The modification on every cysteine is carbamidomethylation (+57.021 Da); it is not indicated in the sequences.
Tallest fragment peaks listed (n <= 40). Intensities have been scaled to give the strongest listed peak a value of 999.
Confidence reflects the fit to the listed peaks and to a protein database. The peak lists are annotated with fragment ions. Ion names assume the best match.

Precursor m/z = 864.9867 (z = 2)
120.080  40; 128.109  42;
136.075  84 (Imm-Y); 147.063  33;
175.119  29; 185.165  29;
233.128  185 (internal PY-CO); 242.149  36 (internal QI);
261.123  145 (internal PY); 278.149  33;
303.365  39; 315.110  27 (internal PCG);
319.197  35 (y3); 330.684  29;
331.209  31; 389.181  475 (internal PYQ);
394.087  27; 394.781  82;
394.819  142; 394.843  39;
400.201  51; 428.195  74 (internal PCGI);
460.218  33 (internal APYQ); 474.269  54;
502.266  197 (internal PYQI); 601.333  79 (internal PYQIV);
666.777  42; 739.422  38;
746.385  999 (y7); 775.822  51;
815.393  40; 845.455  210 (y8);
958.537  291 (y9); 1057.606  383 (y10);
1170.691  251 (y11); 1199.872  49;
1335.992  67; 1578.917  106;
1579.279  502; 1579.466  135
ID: VAPYQIVIVPCGITAK
Estimated confidence: 90%
Chemical formula: C80H133N19O21S
Precursor mass error: -3.2 ppm
Explained intensity: 67%
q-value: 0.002
Protein: Proline--tRNA ligase (A0A3Q0KMZ1)
Organism: Schistosoma mansoni
Residues whose order the peaks leave open: V1-Q5, P10-I13, T14-K16

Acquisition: Origin (species): Schistosoma mansoni. Dissected worm fragments were sonicated, denatured with RapiGest, reduced, alkylated and trypsin-digested; 700 ng of peptides per run were separated over a 90 min gradient on a Q Exactive HF in positive mode with Top16 DDA. Conditions of this sample: material: esophageal fragment of adult worm; time: adult, 45 days after mouse infection. Digestion enzyme: trypsin. The experiment used Q Exactive HF as its mass spectrometer.